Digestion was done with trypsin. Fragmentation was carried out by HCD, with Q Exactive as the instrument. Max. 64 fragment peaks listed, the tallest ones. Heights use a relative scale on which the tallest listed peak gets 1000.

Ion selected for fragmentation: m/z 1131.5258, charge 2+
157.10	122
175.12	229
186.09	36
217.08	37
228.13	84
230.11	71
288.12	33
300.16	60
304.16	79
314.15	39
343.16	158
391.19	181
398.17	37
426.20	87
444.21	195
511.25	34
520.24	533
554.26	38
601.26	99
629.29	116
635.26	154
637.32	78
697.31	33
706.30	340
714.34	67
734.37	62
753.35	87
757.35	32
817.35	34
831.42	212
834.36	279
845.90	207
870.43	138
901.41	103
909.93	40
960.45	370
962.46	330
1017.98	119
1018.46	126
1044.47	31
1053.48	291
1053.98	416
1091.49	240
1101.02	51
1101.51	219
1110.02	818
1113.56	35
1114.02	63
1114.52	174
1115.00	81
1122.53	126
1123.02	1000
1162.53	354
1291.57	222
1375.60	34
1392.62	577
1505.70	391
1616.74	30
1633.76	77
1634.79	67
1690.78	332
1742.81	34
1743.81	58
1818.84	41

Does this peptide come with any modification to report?
Yes, as follows: carbamylation on the N-terminus.

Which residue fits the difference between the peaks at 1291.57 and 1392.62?
The two peaks differ by 101.05; this matches threonine (T), residue mass 101.05.

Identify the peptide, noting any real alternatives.
[+43.0058]-LADTQGQLTEAEKQADESER
Confidence: probable, 85%
Close rivals: something else (unlikely, 15%)

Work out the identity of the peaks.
{"1123.02": "prec-NH3(2+)", "1392.62": "y12", "520.24": "y4", "1053.98": "y19(2+)+i", "1505.70": "y13", "960.45": "y17(2+)", "1162.53": "y10", "706.30": "y6", "1690.78": "y15", "962.46": "y8", "1053.48": "y19(2+)", "834.36": "y7", "1091.49": "y9", "175.12": "y1", "1291.57": "y11", "845.90": "y15(2+)", "444.21": "b4", "391.19": "y3", "343.16": "b3", "635.26": "y5", "870.43": "b8", "1122.53": "prec-H2O(2+)", "157.10": "b1", "629.29": "b6", "901.41": "y16-NH3(2+)", "426.20": "b4-H2O", "228.13": "b2", "304.16": "y2", "1633.76": "y14", "230.11": "internal TQ", "1743.81": "b16+i", "1818.84": "y16", "909.93": "y16(2+)", "314.15": "internal QGQ", "554.26": "b5-H2O", "217.08": "internal DT", "186.09": "internal QG", "1375.60": "y12-NH3", "1742.81": "b16", "288.12": "internal ADT", "757.35": "b7", "1044.47": "b19(2+)", "1616.74": "y14-NH3"}

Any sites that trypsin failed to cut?
Cleavage did not occur after K13; the total is 1.

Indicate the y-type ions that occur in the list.
y1, y2, y3, y4, y5, y6, y7, y8, y9, y10, y11, y12, y13, y14, y15, y16, y17 and y19.